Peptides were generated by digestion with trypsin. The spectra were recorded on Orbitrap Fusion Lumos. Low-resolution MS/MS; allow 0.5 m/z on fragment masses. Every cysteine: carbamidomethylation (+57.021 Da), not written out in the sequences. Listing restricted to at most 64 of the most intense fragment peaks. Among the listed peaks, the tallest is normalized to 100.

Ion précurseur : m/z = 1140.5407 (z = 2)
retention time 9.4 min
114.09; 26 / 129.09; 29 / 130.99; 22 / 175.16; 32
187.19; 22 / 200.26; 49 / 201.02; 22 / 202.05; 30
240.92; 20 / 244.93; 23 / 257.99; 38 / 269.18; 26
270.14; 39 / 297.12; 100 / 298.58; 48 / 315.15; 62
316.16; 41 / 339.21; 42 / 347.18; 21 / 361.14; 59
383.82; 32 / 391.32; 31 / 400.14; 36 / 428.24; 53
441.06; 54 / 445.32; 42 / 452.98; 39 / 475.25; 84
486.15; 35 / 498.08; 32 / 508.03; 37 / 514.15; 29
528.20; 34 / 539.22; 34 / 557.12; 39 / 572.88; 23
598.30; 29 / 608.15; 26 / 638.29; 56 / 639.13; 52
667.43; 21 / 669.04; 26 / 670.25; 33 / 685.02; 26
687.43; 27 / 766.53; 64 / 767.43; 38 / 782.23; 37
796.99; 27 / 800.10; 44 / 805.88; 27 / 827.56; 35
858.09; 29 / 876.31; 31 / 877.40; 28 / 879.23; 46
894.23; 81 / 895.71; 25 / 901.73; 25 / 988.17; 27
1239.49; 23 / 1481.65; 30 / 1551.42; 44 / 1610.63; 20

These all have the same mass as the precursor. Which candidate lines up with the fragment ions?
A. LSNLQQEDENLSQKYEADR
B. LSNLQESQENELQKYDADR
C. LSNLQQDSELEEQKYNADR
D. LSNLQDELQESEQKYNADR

Answer: D

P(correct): 99%
Labelled peaks:
175.16 y1
297.12 b3-H2O
315.15 b3
361.14 y3
428.24 b4
475.25 y4
539.22 b5-NH3
638.29 y5
766.53 y6
767.43 y6 M+1
805.88 y13(2+)
1239.49 y10